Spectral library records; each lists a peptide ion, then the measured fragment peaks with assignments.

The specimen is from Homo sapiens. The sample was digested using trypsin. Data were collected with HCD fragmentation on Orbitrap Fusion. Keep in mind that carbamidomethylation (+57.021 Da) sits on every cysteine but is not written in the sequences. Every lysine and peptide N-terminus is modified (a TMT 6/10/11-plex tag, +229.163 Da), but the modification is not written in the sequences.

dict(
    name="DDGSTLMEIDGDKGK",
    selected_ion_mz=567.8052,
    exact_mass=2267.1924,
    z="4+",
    mass_to_charge=[120.080, 169.133, 175.118, 197.128, 215.139, 226.270, 230.170, 233.095, 247.140, 248.181, 261.090, 290.146, 335.156, 376.274, 395.278, 395.780, 433.297, 453.292, 458.278, 460.221, 481.305, 481.805, 517.242, 538.821, 539.318, 576.282, 586.265, 595.355, 595.859, 604.276, 633.427, 635.440, 651.381, 660.382, 661.295, 661.397, 677.328, 687.313, 688.307, 705.323, 725.904, 759.415, 773.451, 774.458, 790.415, 800.401, 805.476, 806.479, 807.481, 818.408, 919.497, 920.510, 921.499, 949.448, 976.555, 1033.596, 1035.593, 1036.599, 1078.492, 1162.626, 1164.639, 1165.639, 1293.662, 1294.667],
    intensity=[13, 7, 11, 5, 10, 20, 44, 9, 7, 5, 16, 8, 10, 9, 5, 43, 21, 8, 5, 16, 8, 92, 14, 11, 100, 8, 14, 5, 60, 26, 7, 5, 12, 49, 9, 7, 19, 51, 14, 93, 28, 10, 9, 10, 19, 13, 7, 7, 10, 64, 5, 8, 8, 12, 7, 6, 6, 7, 12, 8, 5, 5, 5, 6],
    ann=["", "", "", "internal-TL-H2O", "internal-TL", "", "whole tag", "internal-ME-CO", "", "", "internal-ME", "", "", "y1", "", "y3 2+", "y2", "y4 2+", "", "b2", "", "y5 2+", "b3", "", "y6 2+", "a4", "b4-H2O", "", "y7 2+", "b4", "", "", "y8-H2O 2+", "y8 2+", "", "", "a5", "b5-H2O", "", "b5", "y9 2+", "", "", "", "a6", "b6-H2O", "", "", "", "b6", "", "", "", "b7", "", "", "", "", "b8", "", "", "", "", ""]
)
ID confidence: 0.99

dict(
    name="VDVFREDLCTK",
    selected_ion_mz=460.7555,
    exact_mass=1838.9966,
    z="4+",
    mass_to_charge=[120.080, 125.070, 133.042, 136.075, 157.125, 169.133, 175.118, 176.159, 187.143, 226.263, 230.169, 239.164, 248.181, 264.669, 284.175, 287.150, 301.243, 329.237, 340.716, 358.227, 359.215, 376.275, 384.149, 402.253, 423.753, 432.265, 433.289, 444.264, 445.278, 473.289, 474.285, 477.322, 484.303, 488.273, 496.789, 509.797, 512.302, 528.333, 536.780, 542.343, 543.334, 545.290, 545.788, 548.245, 588.332, 594.826, 595.340, 599.365, 602.327, 610.840, 636.838, 637.343, 647.318, 648.312, 649.330, 668.347, 690.402, 710.405, 724.372, 795.450, 796.457, 829.467, 933.447, 935.453],
    intensity=[12, 2, 15, 3, 2, 1, 2, 1, 2, 5, 23, 2, 4, 6, 2, 2, 2, 4, 6, 3, 2, 34, 2, 2, 4, 2, 2, 19, 4, 5, 6, 26, 1, 4, 2, 18, 3, 21, 3, 1, 7, 5, 100, 4, 3, 1, 1, 2, 4, 6, 4, 6, 4, 2, 1, 2, 2, 2, 2, 2, 2, 2, 3, 3],
    ann=["imm F", "", "imm C(cam)", "", "", "", "", "", "", "", "whole tag", "y2 2+", "", "", "", "", "a1", "b1", "", "", "", "y1", "", "", "b5 2+", "", "", "b2", "", "", "", "y2", "", "b6 2+", "", "", "", "", "b7-H2O 2+", "", "b3", "", "b7 2+", "internal-FRED", "", "", "", "", "b8 2+", "", "", "", "", "", "", "", "b4", "", "", "", "", "b5-NH3", "", ""]
)
ID confidence: 0.99

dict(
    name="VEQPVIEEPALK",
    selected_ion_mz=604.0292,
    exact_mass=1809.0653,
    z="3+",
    mass_to_charge=[120.081, 136.075, 141.102, 157.132, 169.097, 169.134, 173.149, 175.118, 188.159, 197.128, 215.138, 226.265, 230.170, 243.133, 248.181, 259.090, 293.672, 301.244, 315.257, 329.233, 342.198, 343.252, 376.275, 377.733, 430.284, 458.280, 475.304, 489.360, 491.269, 492.266, 524.273, 545.312, 548.789, 558.342, 560.395, 562.354, 586.228, 586.339, 594.852, 612.811, 644.379, 645.374, 657.449, 661.419, 683.390, 703.857, 749.382, 754.462, 776.451, 782.460, 786.483, 863.469, 867.548, 895.546, 915.528, 976.564, 977.564, 1024.579, 1033.582, 1047.586, 1048.597, 1049.607, 1050.605, 1051.625],
    intensity=[4, 6, 15, 4, 13, 19, 7, 4, 6, 4, 4, 22, 91, 9, 7, 5, 13, 8, 13, 19, 10, 12, 92, 7, 5, 24, 5, 42, 5, 9, 7, 31, 15, 10, 30, 18, 6, 100, 7, 10, 12, 5, 68, 14, 11, 6, 6, 12, 4, 47, 5, 10, 5, 9, 8, 5, 5, 7, 5, 8, 26, 27, 34, 22],
    ann=["", "", "internal-PA-CO", "", "internal-PA", "internal-PV-CO", "", "", "", "internal-PV", "internal-IE-CO", "", "whole tag", "internal-IE", "", "internal-EE", "", "a1", "", "b1", "internal-VIE", "", "y1", "", "a2", "b2", "", "y2", "", "", "", "", "", "a3", "y3", "", "", "b3", "", "", "", "", "y4", "", "b4", "", "", "a5", "", "b5", "y5", "", "a6", "b6", "y6", "", "", "b7", "", "", "", "", "", ""]
)
ID confidence: 0.99